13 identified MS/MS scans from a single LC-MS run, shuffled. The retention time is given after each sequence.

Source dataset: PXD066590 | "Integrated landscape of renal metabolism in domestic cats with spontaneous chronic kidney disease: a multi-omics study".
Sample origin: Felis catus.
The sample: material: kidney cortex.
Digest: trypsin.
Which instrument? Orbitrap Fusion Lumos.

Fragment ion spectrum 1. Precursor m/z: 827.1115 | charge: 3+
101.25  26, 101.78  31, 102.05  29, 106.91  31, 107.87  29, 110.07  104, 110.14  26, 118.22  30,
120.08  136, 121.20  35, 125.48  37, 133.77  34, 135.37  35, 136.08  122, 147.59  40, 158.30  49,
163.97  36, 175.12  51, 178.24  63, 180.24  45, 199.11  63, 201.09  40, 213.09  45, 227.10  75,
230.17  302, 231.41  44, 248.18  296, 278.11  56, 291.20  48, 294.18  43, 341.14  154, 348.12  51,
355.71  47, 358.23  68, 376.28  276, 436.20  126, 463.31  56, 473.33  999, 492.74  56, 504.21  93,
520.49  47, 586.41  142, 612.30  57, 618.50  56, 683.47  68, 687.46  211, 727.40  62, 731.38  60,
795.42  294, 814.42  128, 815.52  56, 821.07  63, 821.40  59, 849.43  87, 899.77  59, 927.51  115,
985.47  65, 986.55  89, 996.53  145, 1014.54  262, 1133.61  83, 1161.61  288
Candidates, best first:
1) [TMT6plex]-QGPSQSLSFPENYQTLPK[TMT6plex] (99%)
Fragment assignments:
473.33: y2
230.17: intact tag
1161.61: b9
376.28: y1
1014.54: b8
687.46: y4
341.14: int(PEN)
996.53: b8-H2O
586.41: y3
120.08: immonium F
814.42: b6
136.08: immonium Y
927.51: b7
504.21: int(PENY)
986.55: a8
1133.61: a9
227.10: int(PE)
358.23: b1
199.11: int(PE-CO)
727.40: b5
278.11: int(NY)
815.52: y5
102.05: immonium E
tR = 119.1 min

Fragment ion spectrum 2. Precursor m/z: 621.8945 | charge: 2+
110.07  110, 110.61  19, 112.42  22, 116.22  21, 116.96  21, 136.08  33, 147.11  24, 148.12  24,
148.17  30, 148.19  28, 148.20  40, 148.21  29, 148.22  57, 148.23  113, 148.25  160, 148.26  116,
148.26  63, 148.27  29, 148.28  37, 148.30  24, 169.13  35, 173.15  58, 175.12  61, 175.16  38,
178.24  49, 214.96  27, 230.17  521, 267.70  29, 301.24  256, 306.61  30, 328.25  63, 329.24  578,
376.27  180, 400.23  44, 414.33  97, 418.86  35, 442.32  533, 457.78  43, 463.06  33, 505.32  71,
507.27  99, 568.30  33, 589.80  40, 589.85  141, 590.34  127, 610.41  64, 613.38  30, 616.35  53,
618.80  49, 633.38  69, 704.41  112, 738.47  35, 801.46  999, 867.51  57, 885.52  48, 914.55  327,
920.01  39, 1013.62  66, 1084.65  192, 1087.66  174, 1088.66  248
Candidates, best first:
1) [TMT6plex]-VLPAQEK[TMT6plex] (99%)
Fragment assignments:
801.46: y5
329.24: b1
442.32: b2
230.17: intact tag
914.55: y6
301.24: a1
376.27: y1
704.41: y4
414.33: a2
505.32: y2
633.38: y3
610.41: b4
867.51: b6
616.35: y3-NH3
457.78: y6++
738.47: b5
613.38: parent-NH3++
tR = 41.8 min

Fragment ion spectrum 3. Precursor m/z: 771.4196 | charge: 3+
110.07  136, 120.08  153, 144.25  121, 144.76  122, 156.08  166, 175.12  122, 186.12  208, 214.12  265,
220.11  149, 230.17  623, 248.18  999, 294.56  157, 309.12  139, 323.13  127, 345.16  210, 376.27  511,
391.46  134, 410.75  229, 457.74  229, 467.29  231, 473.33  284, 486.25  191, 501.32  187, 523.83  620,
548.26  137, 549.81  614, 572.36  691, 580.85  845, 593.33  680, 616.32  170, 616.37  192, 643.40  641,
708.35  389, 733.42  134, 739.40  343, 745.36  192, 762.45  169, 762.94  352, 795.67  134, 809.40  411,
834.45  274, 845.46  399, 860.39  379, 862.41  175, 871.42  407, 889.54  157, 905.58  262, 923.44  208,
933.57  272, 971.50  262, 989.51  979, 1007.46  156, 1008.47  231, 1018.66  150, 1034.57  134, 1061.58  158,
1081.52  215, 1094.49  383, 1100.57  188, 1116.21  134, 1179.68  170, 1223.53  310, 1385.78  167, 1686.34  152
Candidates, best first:
1) [TMT6plex]-RVYATILNAGTNTDGC[Carbamidomethyl]K[TMT6plex] (99%)
Fragment assignments:
580.85: b8++
593.33: y3
230.17: intact tag
523.83: b7++
376.27: y1
809.40: y5
708.35: y4
933.57: b6
905.58: a6
467.29: b6++
410.75: b5++
1081.52: y8
923.44: y6
616.37: b9++
1007.46: y7-NH3
tR = 71.9 min

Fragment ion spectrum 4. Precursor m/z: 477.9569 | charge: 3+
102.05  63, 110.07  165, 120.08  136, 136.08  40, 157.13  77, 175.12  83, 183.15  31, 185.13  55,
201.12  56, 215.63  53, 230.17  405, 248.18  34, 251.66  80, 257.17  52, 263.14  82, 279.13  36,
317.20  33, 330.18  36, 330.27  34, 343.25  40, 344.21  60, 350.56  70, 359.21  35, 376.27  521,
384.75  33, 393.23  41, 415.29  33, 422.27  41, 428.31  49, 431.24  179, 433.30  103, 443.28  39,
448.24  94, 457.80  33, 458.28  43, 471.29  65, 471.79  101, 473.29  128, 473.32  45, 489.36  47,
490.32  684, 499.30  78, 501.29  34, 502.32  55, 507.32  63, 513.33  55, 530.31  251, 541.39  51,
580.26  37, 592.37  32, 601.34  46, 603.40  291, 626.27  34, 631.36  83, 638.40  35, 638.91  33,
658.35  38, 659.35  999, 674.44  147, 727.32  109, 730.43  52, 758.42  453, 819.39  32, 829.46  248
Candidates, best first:
1) [TMT6plex]-NSVEVALNK[TMT6plex] (99%)
Fragment assignments:
659.35: b4
490.32: y2
376.27: y1
758.42: b5
230.17: intact tag
603.40: y3
530.31: b3
829.46: b6
431.24: b2
674.44: y4
473.29: y2-NH3
631.36: a4
157.13: int(AL-CO)
102.05: immonium E
344.21: b1
502.32: a3
185.13: int(AL)
730.43: a5
tR = 62.2 min

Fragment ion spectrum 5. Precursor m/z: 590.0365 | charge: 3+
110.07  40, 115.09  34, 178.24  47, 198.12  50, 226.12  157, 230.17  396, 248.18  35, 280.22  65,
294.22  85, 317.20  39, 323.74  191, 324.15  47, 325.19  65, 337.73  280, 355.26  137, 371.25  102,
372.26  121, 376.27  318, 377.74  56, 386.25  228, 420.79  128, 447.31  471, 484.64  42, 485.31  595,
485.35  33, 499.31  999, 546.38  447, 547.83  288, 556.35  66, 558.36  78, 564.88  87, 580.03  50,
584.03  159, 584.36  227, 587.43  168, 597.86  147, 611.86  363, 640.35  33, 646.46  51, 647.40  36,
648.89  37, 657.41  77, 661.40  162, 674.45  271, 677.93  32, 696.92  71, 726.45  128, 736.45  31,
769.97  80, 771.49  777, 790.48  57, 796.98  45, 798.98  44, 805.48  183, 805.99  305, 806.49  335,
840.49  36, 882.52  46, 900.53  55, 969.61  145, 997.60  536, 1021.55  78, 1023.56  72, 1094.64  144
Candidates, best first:
1) [TMT6plex]-K[TMT6plex]SPPEPQVAK[TMT6plex] (99%)
Fragment assignments:
499.31: b5++
771.49: y5
997.60: b5
447.31: y2
546.38: y3
230.17: intact tag
611.86: b7++
376.27: y1
337.73: b2++
674.45: b2
386.25: y5++
584.36: parent-NH3+++
587.43: b1
661.40: b8++
584.03: parent-H2O+++
226.12: int(PQ)
969.61: a5
1094.64: y8
294.22: b1++
657.41: y4-NH3
696.92: b9++
325.19: int(PQV)
377.74: y5-NH3++
900.53: y6
646.46: a2
198.12: int(PQ-CO)
324.15: int(PPE)
882.52: y6-H2O
tR = 30.2 min

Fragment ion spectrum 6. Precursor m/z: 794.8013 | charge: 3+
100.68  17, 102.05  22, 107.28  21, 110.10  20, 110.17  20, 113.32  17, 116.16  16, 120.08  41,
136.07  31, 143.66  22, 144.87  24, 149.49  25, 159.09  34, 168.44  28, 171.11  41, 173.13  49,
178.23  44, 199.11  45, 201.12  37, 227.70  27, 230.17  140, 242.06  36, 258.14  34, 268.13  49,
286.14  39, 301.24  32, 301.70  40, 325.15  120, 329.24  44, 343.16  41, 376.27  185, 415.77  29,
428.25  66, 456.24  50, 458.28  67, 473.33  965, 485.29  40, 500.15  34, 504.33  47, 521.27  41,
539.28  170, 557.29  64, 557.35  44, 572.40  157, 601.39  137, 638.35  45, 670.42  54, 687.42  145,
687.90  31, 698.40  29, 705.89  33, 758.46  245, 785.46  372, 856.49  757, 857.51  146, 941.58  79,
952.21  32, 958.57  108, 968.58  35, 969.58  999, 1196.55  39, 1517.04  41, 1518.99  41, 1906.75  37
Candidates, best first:
1) [TMT6plex]-VEVLDAIPTSGLTVADVPK[TMT6plex] (99%)
Fragment assignments:
969.58: b7
473.33: y2
856.49: b6
785.46: b5
758.46: y5
376.27: y1
572.40: y3
687.42: y4
230.17: intact tag
958.57: y7
941.58: a7
458.28: b2
557.29: int(PTSGLT)
670.42: b4
456.24: int(PTSGL)
268.13: int(PTS-H2O)
173.13: int(TV-CO)
199.11: int(PT)
329.24: b1
557.35: b3
171.11: int(GL)
343.16: int(PTSG)
286.14: int(PTS)
201.12: int(TV)
258.14: int(SGL)
301.24: a1
698.40: y12-H2O++
102.05: immonium E
tR = 150.1 min

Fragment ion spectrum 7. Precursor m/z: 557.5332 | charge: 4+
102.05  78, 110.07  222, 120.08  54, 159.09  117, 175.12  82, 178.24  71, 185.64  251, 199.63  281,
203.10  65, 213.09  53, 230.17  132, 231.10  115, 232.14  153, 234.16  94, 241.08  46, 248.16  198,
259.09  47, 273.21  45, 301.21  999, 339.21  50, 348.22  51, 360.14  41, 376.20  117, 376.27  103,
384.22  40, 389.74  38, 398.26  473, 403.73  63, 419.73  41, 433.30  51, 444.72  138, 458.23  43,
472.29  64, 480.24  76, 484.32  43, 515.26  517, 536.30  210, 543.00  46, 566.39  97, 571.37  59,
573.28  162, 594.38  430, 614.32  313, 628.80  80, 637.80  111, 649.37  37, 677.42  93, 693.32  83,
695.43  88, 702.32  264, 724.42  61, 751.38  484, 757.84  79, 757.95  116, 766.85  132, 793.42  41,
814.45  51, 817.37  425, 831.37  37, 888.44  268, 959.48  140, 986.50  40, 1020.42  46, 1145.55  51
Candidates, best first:
1) [TMT6plex]-APPVTEEEWAHHVGPEGR (99%)
Fragment assignments:
301.21: b1
515.26: y5
751.38: y7
398.26: b2
594.38: b4
817.37: y14++
614.32: y6
888.44: y8
702.32: y12++
110.07: immonium H
573.28: y10++
232.14: y2
959.48: y9
444.72: y8++
766.85: y13++
230.17: intact tag
159.09: immonium W
376.20: y7++
231.10: int(TE)
637.80: y11++
566.39: a4
677.42: b5-H2O
695.43: b5
693.32: y12-H2O++
175.12: y1
628.80: y11-H2O++
757.84: y13-H2O++
102.05: immonium E
480.24: y9++
203.10: int(TE-CO)
213.09: int(TE-H2O)
1145.55: y10
259.09: int(EE)
241.08: int(EE-H2O)
273.21: a1
458.23: y4
360.14: int(TEE)
tR = 44.0 min

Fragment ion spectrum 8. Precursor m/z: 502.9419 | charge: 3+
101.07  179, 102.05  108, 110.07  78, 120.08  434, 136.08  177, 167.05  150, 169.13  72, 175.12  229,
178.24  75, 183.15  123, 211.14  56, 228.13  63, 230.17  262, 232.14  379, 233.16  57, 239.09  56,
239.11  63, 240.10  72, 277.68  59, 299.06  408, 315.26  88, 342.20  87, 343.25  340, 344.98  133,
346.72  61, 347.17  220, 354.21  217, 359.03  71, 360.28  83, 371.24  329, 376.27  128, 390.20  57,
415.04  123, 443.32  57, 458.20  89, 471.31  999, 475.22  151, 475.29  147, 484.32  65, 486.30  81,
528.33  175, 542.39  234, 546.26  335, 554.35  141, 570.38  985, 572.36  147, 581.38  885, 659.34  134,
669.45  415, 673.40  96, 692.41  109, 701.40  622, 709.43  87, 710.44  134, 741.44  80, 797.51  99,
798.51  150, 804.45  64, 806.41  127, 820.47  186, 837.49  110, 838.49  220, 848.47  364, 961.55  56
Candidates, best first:
1) [TMT6plex]-LQTEFLAQDGR (99%)
Fragment assignments:
471.31: b2
701.40: b4
120.08: immonium F
232.14: y2
848.47: b5
343.25: b1
546.26: y5
230.17: intact tag
175.12: y1
347.17: y3
820.47: a5
101.07: immonium Q
475.22: y4
572.36: b3
554.35: b3-H2O
659.34: y6
806.41: y7
102.05: immonium E
673.40: a4
458.20: y4-NH3
315.26: a1
390.20: int(EFL)
443.32: a2
961.55: b6
tR = 100.0 min

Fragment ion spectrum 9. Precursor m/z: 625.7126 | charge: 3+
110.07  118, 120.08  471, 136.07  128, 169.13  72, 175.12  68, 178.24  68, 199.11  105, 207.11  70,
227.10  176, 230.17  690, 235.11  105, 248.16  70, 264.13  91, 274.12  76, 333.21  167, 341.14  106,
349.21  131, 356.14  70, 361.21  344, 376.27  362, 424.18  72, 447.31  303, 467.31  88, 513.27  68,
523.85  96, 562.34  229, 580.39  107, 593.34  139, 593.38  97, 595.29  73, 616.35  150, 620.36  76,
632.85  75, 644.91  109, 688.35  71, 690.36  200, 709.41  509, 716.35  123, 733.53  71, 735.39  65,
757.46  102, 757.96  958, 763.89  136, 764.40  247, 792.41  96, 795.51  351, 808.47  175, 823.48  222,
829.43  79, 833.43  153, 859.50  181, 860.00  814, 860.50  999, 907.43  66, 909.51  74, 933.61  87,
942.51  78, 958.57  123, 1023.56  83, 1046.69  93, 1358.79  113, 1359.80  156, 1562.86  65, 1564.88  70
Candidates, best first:
1) [TMT6plex]-MPEEILAEK[TMT6plex]K[TMT6plex] (99%)
Fragment assignments:
757.96: y9++
230.17: intact tag
376.27: y1
361.21: b1
333.21: a1
716.35: b4
644.91: y7++
580.39: y6++
523.85: y5++
1046.69: y5
467.31: y4++
933.61: y4
829.43: b5
942.51: b6
733.53: y2
688.35: a4
356.14: int(PEE)
tR = 98.1 min

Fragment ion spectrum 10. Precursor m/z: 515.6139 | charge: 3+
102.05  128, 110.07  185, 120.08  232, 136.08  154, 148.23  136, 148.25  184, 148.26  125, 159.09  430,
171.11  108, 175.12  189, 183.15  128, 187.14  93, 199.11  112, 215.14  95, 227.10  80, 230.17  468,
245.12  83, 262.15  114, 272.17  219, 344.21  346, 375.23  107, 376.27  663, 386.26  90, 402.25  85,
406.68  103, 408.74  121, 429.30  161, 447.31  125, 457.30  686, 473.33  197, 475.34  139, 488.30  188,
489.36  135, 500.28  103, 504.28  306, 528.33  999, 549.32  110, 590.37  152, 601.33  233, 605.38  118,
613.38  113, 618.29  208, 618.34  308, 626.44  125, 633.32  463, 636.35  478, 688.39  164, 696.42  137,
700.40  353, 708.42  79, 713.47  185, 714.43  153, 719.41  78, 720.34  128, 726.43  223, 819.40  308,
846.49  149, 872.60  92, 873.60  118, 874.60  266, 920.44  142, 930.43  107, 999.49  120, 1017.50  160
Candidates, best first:
1) [TMT6plex]-NLAPTWEELSR (99%)
Fragment assignments:
528.33: b3
457.30: b2
230.17: intact tag
633.32: y5
159.09: immonium W
344.21: b1
819.40: y6
504.28: y4
726.43: b5
175.12: y1
429.30: a2
1017.50: y8
920.44: y7
102.05: immonium E
999.49: y8-H2O
262.15: y2
375.23: y3
245.12: y2-NH3
708.42: b5-H2O
tR = 111.3 min

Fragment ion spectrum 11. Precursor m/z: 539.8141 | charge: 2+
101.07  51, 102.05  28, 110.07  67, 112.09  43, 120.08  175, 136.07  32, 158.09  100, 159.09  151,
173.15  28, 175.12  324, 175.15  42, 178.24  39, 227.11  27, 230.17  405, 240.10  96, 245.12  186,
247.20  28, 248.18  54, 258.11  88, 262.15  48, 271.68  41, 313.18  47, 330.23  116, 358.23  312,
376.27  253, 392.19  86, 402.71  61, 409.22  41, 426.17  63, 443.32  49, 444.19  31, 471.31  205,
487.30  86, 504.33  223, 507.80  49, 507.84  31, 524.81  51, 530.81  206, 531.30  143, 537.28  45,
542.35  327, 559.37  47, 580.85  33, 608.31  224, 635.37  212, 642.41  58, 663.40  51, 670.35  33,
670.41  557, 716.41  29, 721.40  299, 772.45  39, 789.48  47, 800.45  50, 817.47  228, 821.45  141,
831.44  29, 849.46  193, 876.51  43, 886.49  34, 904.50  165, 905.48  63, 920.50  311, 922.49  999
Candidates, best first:
1) [TMT6plex]-QIAQFSR (99%)
Fragment assignments:
670.41: b4
230.17: intact tag
542.35: b3
175.12: y1
358.23: b1
721.40: y6
817.47: b5
608.31: y5
530.81: parent-H2O++
471.31: b2
245.12: y2-NH3
120.08: immonium F
904.50: b6
531.30: parent-NH3++
330.23: a1
158.09: y1-NH3
392.19: y3-NH3
642.41: a4
101.07: immonium Q
800.45: b5-NH3
443.32: a2
262.15: y2
313.18: int(IAQ)
789.48: a5
537.28: y4
112.09: immonium R-NH3
876.51: a6
409.22: y3
886.49: b6-H2O
tR = 34.7 min

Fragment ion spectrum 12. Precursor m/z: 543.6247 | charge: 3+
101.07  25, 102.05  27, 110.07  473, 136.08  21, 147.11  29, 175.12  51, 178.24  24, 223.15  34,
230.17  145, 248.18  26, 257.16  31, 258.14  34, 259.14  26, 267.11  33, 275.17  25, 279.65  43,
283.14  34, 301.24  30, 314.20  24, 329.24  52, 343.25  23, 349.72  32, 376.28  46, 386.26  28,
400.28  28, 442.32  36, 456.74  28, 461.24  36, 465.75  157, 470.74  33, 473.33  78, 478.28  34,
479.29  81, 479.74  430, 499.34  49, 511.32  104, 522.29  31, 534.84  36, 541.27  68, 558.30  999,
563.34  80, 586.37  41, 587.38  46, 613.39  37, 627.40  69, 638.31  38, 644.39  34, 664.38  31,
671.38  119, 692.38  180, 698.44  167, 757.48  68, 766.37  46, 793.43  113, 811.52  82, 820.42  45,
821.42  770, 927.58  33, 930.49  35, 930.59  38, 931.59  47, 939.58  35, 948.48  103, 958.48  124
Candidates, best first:
1) [TMT6plex]-LGYEEHIPGQTR (99%)
Fragment assignments:
558.30: y5
821.42: b5
110.07: immonium H
479.74: b6++
692.38: b4
230.17: intact tag
958.48: b6
671.38: y6
793.43: a5
563.34: b3
541.27: y5-NH3
175.12: y1
279.65: y5++
461.24: y4
930.49: a6
283.14: int(PGQ)
470.74: b6-H2O++
267.11: int(EH)
664.38: a4
400.28: b2
102.05: immonium E
259.14: y2-NH3
101.07: immonium Q
343.25: b1
136.08: immonium Y
tR = 38.4 min

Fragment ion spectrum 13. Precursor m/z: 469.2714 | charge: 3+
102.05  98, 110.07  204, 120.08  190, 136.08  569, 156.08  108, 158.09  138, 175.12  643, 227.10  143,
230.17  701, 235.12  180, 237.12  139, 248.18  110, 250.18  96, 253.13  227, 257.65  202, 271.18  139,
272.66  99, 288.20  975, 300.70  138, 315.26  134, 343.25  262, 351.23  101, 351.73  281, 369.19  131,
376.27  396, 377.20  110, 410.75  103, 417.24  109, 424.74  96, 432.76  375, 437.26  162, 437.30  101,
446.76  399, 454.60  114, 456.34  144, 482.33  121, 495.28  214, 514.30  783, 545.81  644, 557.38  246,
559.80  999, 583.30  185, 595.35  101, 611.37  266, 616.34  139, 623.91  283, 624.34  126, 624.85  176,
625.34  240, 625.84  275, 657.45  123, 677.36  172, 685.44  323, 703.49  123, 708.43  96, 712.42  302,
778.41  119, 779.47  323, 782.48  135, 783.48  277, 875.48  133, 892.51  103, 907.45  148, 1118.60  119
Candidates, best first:
1) [TMT6plex]-IRETYPELR (99%)
Fragment assignments:
559.80: b7++
288.20: y2
514.30: y4
230.17: intact tag
175.12: y1
136.08: immonium Y
446.76: b5++
712.42: b4-NH3
611.37: b3-NH3
343.25: b1
495.28: b6++
257.65: y4++
677.36: y5
907.45: y7
227.10: int(PE)
271.18: y2-NH3
616.34: b8++
158.09: y1-NH3
315.26: a1
875.48: b5-NH3
482.33: b2-NH3
1118.60: b7
778.41: y6
417.24: y3
892.51: b5
102.05: immonium E
250.18: b2++
tR = 36.3 min